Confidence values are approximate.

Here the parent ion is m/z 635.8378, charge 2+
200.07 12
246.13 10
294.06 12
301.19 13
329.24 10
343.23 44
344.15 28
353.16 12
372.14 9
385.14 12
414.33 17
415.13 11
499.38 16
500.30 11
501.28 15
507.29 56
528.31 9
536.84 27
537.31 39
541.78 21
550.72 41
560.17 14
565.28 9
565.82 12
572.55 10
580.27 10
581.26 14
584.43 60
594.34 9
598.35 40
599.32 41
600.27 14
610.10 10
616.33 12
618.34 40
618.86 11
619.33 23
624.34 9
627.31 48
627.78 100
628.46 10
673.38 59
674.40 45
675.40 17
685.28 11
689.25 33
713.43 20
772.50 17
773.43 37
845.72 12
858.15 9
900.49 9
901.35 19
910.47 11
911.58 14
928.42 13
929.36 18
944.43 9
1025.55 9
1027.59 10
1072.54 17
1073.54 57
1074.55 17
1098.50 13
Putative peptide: VVTAQVGDSAPAR - 99%
PTMs: none
Bonds covered: 9 of 12
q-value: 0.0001
From protein: Phosphoinositide phospholipase C (AB1Y20_015212, A0AB34K031)
Protein positions: 386-398
Precursor neutral mass: 1269.661 Da
Order not shown by the fragments: T3-A4, A12-R13
Fragment annotation:
y2 246.13
y3 343.23
b4-18 353.16
y4 414.33
b5 499.38
y5 501.28
y11^2+ 536.84
b6-18 580.27
b6-17 581.26
b6 598.35
y6-17 599.32
y6-17 13C 600.27
y6 616.33
y7 673.38
y8 772.50
y9 900.49
b10-18 910.47
b10 928.42
b11 1025.55
y11 1072.54

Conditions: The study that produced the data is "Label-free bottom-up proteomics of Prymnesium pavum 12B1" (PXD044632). Sample origin: Prymnesium parvum. Peptides were generated by digestion with trypsin. The fragmentation method was CID, and the measurements were made on Orbitrap Fusion. Fragment m/z values are accurate only to about 0.5.